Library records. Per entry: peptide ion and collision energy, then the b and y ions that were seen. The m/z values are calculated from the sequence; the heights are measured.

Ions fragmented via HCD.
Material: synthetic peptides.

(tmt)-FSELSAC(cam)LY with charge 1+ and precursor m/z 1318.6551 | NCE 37
377.24; 33 "b1"
464.27; 31 "b2"
593.31; 100 "b3"
706.40; 51 "b4"
793.43; 59 "b5"
864.47; 21 "b6"
1024.50; 14 "b7"

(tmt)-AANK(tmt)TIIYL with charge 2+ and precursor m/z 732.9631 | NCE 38
295.17; 6 "y2"
301.21; 12 "b1"
372.24; 6 "b2"
422.28; 11 "b4++"
472.80; 64 "b5++"
486.29; 5 "b3"
529.34; 100 "b6++"
585.88; 73 "b7++"
667.42; 19 "b8++"
843.55; 2 "b4"
944.59; 3 "b5"
979.64; 1 "y6"
1057.68; 3 "b6"
1093.68; 2 "y7"
1164.72; 3 "y8"
1170.76; 2 "b7"

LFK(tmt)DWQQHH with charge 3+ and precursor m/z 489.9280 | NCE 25
156.08; 39 "y1"
261.16; 18 "b2"
275.13; 12 "y4++"
293.14; 11 "y2"
309.71; 14 "b3++"
367.23; 17 "b4++"
368.17; 20 "y5++"
421.19; 10 "y3"
425.68; 10 "y6++"
460.27; 16 "b5++"
524.29; 6 "b6++"
549.25; 33 "y4"
588.32; 6 "b7++"
604.31; 100 "y7++"
618.42; 11 "b3"
656.85; 21 "b8++"
677.85; 40 "y8++"
733.44; 25 "b4"
735.33; 17 "y5"
850.36; 21 "y6"
919.52; 4 "b5"
1047.58; 2 "b6"
1175.64; 3 "b7"

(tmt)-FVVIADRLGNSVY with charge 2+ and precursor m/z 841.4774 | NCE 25
182.08; 2 "y1"
281.15; 4 "y2"
377.24; 56 "b1"
476.31; 55 "b2"
515.82; 13 "b7++"
539.25; 4 "y5"
572.36; 5 "b8++"
575.38; 39 "b3"
657.89; 8 "b10++"
688.46; 28 "b4"
701.41; 25 "b11++"
750.94; 100 "b12++"
759.50; 13 "b5"
808.43; 65 "y7"
874.52; 54 "b6"
923.46; 8 "y8"
994.50; 17 "y9"
1107.58; 21 "y10"
1206.65; 20 "y11"
1305.72; 13 "y12"

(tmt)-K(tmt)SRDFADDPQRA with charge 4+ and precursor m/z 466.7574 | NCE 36
236.14; 6 "y4++"
246.16; 2 "y2"
315.87; 16 "b4+++"
364.89; 1 "b5+++"
374.21; 3 "y3"
388.57; 3 "b6+++"
426.91; 33 "b7+++"
465.25; 100 "b8+++"
471.27; 62 "y4"
497.60; 2 "b9+++"
540.29; 3 "b10+++"
582.35; 1 "b6++"
586.29; 6 "y5"
639.86; 3 "b7++"
697.38; 7 "b8++"
701.32; 2 "y6"
772.36; 1 "y7"
919.43; 2 "y8"

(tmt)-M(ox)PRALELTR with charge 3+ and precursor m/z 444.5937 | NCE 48
175.12; 100 "y1"
276.17; 16 "y2"
315.68; 2 "b3++"
351.20; 1 "b4++"
377.21; 10 "b1"
389.25; 36 "y3"
429.76; 2 "y7++"
472.27; 2 "b6++"
474.26; 2 "b2"
478.29; 23 "y8++"
518.29; 30 "y4"
631.38; 17 "y5"
702.41; 26 "y6"

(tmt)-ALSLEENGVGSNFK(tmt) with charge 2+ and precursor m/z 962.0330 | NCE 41
301.21; 100 "b1"
376.28; 39 "y1"
414.29; 55 "b2"
501.32; 74 "b3"
523.34; 22 "y2"
614.41; 23 "b4"
637.39; 11 "y3"
724.42; 8 "y4"
743.45; 32 "b5"
781.44; 22 "y5"
872.49; 15 "b6"
880.51; 4 "y6"
937.53; 9 "y7"
986.54; 11 "b7"
1043.56; 13 "b8"
1051.57; 4 "y8"
1142.63; 3 "b9"
1180.62; 2 "y9"
1199.65; 1 "b10"
1309.66; 1 "y10"

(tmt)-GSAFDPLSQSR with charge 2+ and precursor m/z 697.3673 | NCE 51
175.12; 70 "y1"
262.15; 23 "y2"
287.19; 40 "b1"
374.22; 73 "b2"
390.21; 7 "y3"
445.26; 87 "b3"
477.24; 11 "y4"
590.33; 4 "y5"
592.33; 32 "b4"
687.38; 43 "y6"
707.36; 100 "b5"
804.41; 2 "b6"

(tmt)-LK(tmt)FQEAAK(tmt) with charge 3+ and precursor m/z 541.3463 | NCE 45
343.25; 41 "b1"
350.76; 17 "b2++"
376.28; 100 "y1"
424.29; 12 "b3++"
447.31; 39 "y2"
488.32; 30 "b4++"
518.35; 45 "y3"
552.84; 41 "b5++"
588.36; 18 "b6++"
640.39; 17 "y7++"
647.39; 25 "y4"
700.51; 9 "b2"
775.45; 19 "y5"
922.52; 28 "y6"
975.64; 5 "b4"
1104.68; 9 "b5"

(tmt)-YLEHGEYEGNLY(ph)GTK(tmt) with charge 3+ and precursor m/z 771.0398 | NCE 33
376.28; 37 "y1"
386.71; 23 "b4++"
393.23; 5 "b1"
415.22; 27 "b5++"
445.73; 15 "y5++"
477.32; 16 "y2"
479.75; 100 "b6++"
502.75; 3 "y6++"
506.32; 5 "b2"
534.34; 89 "y3"
561.28; 40 "b7++"
625.80; 48 "b8++"
635.36; 34 "b3"
654.31; 44 "b9++"
677.32; 3 "y9++"
711.33; 73 "b10++"
767.87; 29 "b11++"
772.42; 21 "b4"
777.37; 76 "y4"
829.44; 9 "b5"
889.39; 7 "b12++"
890.46; 24 "y5"
958.48; 18 "b6"
1004.50; 9 "y6"
1061.52; 25 "y7"
1121.55; 7 "b7"
1190.57; 3 "y8"
1250.59; 8 "b8"
1307.61; 5 "b9"
1353.63; 4 "y9"

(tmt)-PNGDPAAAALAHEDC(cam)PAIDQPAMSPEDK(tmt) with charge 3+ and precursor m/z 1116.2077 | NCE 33
376.28; 69 "y1"
491.30; 12 "y2"
613.31; 100 "b4"
658.35; 28 "b12++"
717.40; 62 "y4"
722.87; 40 "b13++"
780.39; 57 "b14++"
781.40; 12 "b6"
804.43; 47 "y5"
814.41; 5 "y13++"
852.44; 14 "b7"
860.40; 61 "b15++"
908.93; 13 "b16++"
923.48; 11 "b8"
935.47; 21 "y6"
944.45; 55 "b17++"
994.52; 26 "b9"
1000.99; 30 "b18++"
1006.51; 11 "y7"
1058.50; 60 "b19++"
1084.99; 21 "y17++"
1103.56; 84 "y8"
1107.60; 31 "b10"
1120.51; 7 "y18++"
1122.53; 42 "b20++"
1178.64; 40 "b11"
1206.58; 7 "b22++"
1231.62; 18 "y9"
1272.10; 5 "b23++"
1346.65; 20 "y10"
1367.65; 11 "y24++"
1459.73; 6 "y11"
1627.82; 13 "y13"
1787.85; 4 "y14"

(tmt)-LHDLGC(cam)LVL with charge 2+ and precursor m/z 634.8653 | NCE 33
231.17; 6 "y2"
343.25; 1 "b1"
354.72; 5 "b4++"
383.23; 13 "b5++"
463.24; 100 "b6++"
463.74; 33 "y8++"
480.31; 2 "b2"
519.78; 26 "b7++"
569.32; 3 "b8++"
595.34; 5 "b3"
708.42; 4 "b4"
765.45; 5 "b5"
925.48; 8 "b6"
926.48; 3 "y8"
1038.56; 5 "b7"

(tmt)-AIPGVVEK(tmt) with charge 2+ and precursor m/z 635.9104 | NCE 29
301.21; 22 "b1"
376.28; 11 "y1"
414.29; 85 "b2"
429.27; 2 "y6++"
485.81; 5 "y7++"
505.32; 5 "y2"
604.39; 7 "y3"
667.43; 3 "b5"
760.48; 2 "y5"
857.53; 100 "y6"
895.55; 6 "b7"
970.61; 9 "y7"

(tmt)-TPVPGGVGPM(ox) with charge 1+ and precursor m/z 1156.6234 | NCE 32
166.05; 1 "y1"
263.11; 14 "y2"
320.13; 21 "y3"
331.22; 37 "b1"
419.20; 4 "y4"
428.27; 3 "b2"
476.22; 3 "y5"
527.34; 100 "b3"
533.24; 2 "y6"
624.39; 2 "b4"
630.29; 63 "y7"
681.41; 10 "b5"
729.36; 1 "y8"
738.43; 27 "b6"
826.41; 11 "y9"
837.50; 33 "b7"
894.52; 18 "b8"
991.58; 1 "b9"